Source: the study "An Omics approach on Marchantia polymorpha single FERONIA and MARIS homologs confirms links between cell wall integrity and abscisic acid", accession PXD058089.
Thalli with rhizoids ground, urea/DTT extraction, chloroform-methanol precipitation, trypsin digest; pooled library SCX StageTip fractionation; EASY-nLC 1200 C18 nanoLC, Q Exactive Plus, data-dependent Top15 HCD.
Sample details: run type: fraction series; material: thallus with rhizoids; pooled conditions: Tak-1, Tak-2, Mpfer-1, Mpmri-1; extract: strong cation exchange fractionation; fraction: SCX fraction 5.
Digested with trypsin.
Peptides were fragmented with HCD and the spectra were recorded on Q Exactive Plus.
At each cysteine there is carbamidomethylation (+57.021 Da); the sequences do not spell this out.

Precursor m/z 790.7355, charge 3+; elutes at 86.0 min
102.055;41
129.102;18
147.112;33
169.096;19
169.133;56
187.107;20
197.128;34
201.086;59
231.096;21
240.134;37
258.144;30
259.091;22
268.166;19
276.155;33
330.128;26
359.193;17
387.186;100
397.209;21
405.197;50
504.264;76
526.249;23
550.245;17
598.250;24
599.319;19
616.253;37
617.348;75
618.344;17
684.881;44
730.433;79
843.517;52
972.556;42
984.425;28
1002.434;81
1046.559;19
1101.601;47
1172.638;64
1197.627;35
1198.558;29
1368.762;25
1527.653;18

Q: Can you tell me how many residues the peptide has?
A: 23 residues in total.

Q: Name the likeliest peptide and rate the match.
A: VSAEPTSGGSEPVAEEILLVEEK [very high]

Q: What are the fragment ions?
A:
b4	387.186
b11	1002.434
y6	730.433
y4	504.264
y5	617.348
y10	1172.638
AE internal	201.086
PV-CO internal	169.133
y7	843.517
y3	405.197
y9	1101.601
y12²⁺	684.881
y8	972.556
imm(E)	102.055
b3-H2O	240.134
PV internal	197.128
y1	147.112
y2	276.155
b3	258.144
b13	1198.558
b11-H2O	984.425
AEE internal	330.128
y12	1368.762
PVAEE internal	526.249
EE internal	259.091
EE-CO internal	231.096
EPVA internal	397.209
b2	187.107
PVA internal	268.166
b2-H2O	169.096
y1-H2O	129.102
a4	359.193

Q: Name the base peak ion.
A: Identity of m/z 387.186: b4 - the first 4 residues (VSAE), charge 1+.

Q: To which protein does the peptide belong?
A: 3-hydroxyisobutyryl-CoA hydrolase (AXG93_1615s1330, A0A176VUK5), residues 2 to 24.

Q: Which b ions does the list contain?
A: b2, b3, b4, b11 and b13.